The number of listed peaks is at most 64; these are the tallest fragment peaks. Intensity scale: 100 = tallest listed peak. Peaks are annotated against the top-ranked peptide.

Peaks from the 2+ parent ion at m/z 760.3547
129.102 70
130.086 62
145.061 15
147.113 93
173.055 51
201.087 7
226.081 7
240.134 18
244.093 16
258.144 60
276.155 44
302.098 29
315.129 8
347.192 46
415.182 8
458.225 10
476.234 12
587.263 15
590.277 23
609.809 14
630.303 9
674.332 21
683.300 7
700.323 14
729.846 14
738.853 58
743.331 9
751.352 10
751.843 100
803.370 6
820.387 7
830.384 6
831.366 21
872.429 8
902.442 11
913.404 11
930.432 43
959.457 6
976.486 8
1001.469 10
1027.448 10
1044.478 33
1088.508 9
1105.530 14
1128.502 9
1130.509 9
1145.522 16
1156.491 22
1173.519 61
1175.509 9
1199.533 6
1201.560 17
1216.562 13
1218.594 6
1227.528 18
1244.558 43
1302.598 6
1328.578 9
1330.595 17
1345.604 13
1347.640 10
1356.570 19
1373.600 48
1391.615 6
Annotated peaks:
| m/z | ion |
|---|---|
| 129.102 | y1-18 |
| 130.086 | y1-17 |
| 145.061 | a1 |
| 147.113 | y1 |
| 173.055 | b1 |
| 201.087 | int. EA |
| 226.081 | int. NE-18 |
| 244.093 | int. NE |
| 258.144 | y2-18 |
| 276.155 | y2 |
| 302.098 | b2 |
| 315.129 | int. NEA |
| 347.192 | y3 |
| 415.182 | b3 |
| 458.225 | y4-18 |
| 476.234 | y4 |
| 587.263 | b9^2 |
| 590.277 | y5 |
| 609.809 | y10^2 |
| 674.332 | y11^2 |
| 683.300 | b5-17 |
| 700.323 | b5 |
| 751.352 | precursor-18^2 |
| 751.843 | precursor-17^2 |
| 803.370 | a6 |
| 820.387 | y7 |
| 831.366 | b6 |
| 902.442 | a7 |
| 913.404 | b7-17 |
| 930.432 | b7 |
| 959.457 | y8-17 |
| 976.486 | y8 |
| 1027.448 | b8-17 |
| 1044.478 | b8 |
| 1088.508 | y9-17 |
| 1105.530 | y9 |
| 1145.522 | a9 |
| 1156.491 | b9-17 |
| 1173.519 | b9 |
| 1216.562 | a10 |
| 1227.528 | b10-17 |
| 1244.558 | b10 |
| 1345.604 | a11 |
| 1356.570 | b11-17 |
| 1373.600 | b11 |
ID: [Carbamyl]-EEIERMVNEAEK (confidence 90%)
PTMs: carbamylation on the N-terminus
Theoretical neutral mass: 1518.6984 Da
Share of listed intensity explained: 83%
Bond coverage: 11 of 11
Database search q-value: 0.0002
Residues whose order the peaks leave open: none

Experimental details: The sample is from Trichoplusia ni. Sample conditions: strain: High Five cells; material: purified recombinant human UBR4/KCMF1/CALM1 complex with copurified insect proteins; extract: HisTrap affinity and size-exclusion purification. Proteins were proteolysed with trypsin. These are HCD spectra acquired on Orbitrap Exploris 480.